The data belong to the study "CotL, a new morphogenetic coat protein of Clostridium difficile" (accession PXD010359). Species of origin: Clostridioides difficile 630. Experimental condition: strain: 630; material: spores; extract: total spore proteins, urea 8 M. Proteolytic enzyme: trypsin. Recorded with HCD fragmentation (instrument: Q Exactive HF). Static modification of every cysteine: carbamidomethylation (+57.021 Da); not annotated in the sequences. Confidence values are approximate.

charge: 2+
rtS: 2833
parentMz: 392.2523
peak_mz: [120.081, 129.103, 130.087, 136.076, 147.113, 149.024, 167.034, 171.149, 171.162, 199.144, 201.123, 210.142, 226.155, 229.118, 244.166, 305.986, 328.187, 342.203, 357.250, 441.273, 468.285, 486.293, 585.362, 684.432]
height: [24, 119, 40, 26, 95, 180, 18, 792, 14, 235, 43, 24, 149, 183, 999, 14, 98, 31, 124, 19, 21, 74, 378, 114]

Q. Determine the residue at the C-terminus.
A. Lysine, i.e. K.

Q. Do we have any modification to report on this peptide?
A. Modifications to report: none.

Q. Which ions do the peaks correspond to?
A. y1 147.113 | y2 244.166 | y3 357.250 | y4 486.293 | y5 585.362 | y6 684.432 | b2 199.144 | y1-H2O 129.103 | y1-NH3 130.087 | y2-H2O 226.155 | y4-H2O 468.285 | a2 171.149 | int. VE-CO 201.123 | int. VE 229.118 | int. VVE 328.187 | int. VEI 342.203 | int. VVEI 441.273

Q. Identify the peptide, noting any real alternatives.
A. VVVEIPK (very strong)

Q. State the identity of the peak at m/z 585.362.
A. The ion y5 accounts for m/z 585.362: the last 5 residues (VEIPK), charge 1+.

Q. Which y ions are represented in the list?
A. y1, y2, y3, y4, y5 and y6.